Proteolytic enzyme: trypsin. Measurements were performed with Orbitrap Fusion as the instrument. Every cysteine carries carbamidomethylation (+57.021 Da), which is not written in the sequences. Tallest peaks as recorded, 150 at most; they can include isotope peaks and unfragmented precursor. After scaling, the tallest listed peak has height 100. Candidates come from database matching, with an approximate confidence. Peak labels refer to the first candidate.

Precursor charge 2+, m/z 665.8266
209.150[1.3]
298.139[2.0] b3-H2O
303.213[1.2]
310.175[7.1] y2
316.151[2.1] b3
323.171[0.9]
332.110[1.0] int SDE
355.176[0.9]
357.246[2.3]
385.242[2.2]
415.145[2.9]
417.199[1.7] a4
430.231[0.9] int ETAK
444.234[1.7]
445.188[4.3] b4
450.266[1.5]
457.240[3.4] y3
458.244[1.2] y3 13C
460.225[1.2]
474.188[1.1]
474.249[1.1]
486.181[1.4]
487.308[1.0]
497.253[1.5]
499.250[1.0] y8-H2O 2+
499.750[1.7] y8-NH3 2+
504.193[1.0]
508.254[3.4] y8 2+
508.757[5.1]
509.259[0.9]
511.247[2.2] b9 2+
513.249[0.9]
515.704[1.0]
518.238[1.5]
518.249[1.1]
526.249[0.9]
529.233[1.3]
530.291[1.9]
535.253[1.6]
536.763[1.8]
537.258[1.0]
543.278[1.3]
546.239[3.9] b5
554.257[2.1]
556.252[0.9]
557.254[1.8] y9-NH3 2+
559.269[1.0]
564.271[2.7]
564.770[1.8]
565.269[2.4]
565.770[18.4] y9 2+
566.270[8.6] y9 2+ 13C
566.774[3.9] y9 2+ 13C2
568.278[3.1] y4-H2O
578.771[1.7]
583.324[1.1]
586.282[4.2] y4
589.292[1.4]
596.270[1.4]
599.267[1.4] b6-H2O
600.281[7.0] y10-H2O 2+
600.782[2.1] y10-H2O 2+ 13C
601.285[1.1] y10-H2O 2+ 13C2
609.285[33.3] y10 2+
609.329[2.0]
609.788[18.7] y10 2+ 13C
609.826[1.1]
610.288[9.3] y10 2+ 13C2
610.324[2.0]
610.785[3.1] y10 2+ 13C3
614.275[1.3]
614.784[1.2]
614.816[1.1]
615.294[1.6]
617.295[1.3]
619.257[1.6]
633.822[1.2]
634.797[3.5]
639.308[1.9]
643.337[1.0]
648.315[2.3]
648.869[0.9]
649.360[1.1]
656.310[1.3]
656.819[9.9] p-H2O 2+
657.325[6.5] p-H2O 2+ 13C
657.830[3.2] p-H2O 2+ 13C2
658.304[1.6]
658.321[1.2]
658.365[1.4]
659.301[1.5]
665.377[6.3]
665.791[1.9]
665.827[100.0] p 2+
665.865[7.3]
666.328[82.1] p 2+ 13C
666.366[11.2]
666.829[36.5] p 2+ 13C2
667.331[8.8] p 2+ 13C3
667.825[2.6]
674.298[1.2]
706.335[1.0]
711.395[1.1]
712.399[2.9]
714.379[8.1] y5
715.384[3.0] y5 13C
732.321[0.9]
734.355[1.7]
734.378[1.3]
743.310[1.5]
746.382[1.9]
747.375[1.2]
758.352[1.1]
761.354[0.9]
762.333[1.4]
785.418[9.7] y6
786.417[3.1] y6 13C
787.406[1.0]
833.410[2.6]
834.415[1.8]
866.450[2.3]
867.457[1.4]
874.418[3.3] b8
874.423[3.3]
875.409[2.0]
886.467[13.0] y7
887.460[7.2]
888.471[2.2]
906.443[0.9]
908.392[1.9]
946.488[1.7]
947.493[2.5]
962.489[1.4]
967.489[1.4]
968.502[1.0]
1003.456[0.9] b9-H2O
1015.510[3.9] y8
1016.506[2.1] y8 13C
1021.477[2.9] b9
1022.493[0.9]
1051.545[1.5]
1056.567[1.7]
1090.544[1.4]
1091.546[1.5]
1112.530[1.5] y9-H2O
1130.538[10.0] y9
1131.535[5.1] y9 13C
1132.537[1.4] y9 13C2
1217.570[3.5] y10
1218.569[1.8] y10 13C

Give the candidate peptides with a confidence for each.
  LSDETAKEFYK: 99%

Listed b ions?
b3, b4, b5, b8 and b9.

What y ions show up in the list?
y2, y3, y4, y5, y6, y7, y8, y9 and y10.

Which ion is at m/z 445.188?
The peak at m/z 445.188 is b4: the first 4 residues (LSDE), charge 1+.

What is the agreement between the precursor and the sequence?
The theoretical value, m/z 665.8299, yields a relative error of -5.0 ppm.